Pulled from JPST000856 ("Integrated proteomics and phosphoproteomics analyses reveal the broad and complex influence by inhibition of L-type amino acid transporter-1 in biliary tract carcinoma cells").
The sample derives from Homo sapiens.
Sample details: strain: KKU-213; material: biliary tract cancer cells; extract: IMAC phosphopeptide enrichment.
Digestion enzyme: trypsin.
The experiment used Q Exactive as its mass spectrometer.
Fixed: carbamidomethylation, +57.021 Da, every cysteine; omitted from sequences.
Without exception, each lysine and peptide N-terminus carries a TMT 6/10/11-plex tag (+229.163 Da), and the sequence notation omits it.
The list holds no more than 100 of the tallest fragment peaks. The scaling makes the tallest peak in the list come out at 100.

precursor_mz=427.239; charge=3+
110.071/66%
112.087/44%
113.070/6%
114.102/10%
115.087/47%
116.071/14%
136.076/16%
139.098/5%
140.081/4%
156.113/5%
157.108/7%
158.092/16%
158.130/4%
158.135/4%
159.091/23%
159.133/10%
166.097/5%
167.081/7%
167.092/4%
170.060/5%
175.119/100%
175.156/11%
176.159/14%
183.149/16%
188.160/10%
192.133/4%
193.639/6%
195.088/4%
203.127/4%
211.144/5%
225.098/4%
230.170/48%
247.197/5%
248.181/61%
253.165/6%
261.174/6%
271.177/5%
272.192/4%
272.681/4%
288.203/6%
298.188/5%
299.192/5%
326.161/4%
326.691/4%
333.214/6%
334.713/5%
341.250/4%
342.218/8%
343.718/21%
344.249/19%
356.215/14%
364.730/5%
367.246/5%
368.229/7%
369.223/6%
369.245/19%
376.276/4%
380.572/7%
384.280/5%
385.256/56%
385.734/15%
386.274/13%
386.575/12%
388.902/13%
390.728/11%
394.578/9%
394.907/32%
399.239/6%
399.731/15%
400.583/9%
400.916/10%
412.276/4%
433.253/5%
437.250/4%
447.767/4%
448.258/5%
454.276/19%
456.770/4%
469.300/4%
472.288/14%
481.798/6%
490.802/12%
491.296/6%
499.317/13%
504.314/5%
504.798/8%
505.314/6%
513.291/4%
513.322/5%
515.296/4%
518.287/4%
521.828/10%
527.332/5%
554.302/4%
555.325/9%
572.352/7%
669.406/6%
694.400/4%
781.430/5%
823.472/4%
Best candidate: RWRS[+79.9663]PIR - 99%
Modifications: phosphorylation on S4
Chemical formula: C51[13C]4H92N18[15N]O14P
Calculated monoisotopic mass: 1278.6913 Da
Explained intensity: 35%
Bond coverage: 6 of 6
Source protein: Isoform 6 of Spermatogenesis-associated protein 13 (SPATA13, Q96N96-6)
Protein positions: 307-313
Species: Homo sapiens
Neutral mass: 1278.695 Da
Peaks accounted for:
175.119	y1
385.256	y3
230.170	intact tag
112.087	Imm-R-NH3
159.091	Imm-W
454.276	y4-H3PO4
158.092	y1-NH3
356.215	b3-NH3^2
386.274	b1
394.578	precursor-H3PO4^3
555.325	b2-NH3
157.108	y1-H2O
572.352	b2
368.229	y3-NH3
193.639	b1^2
399.239	b4-H3PO4^2
288.203	y2
364.730	b3^2
271.177	y2-NH3
367.246	y3-H2O
447.767	b5-H3PO4^2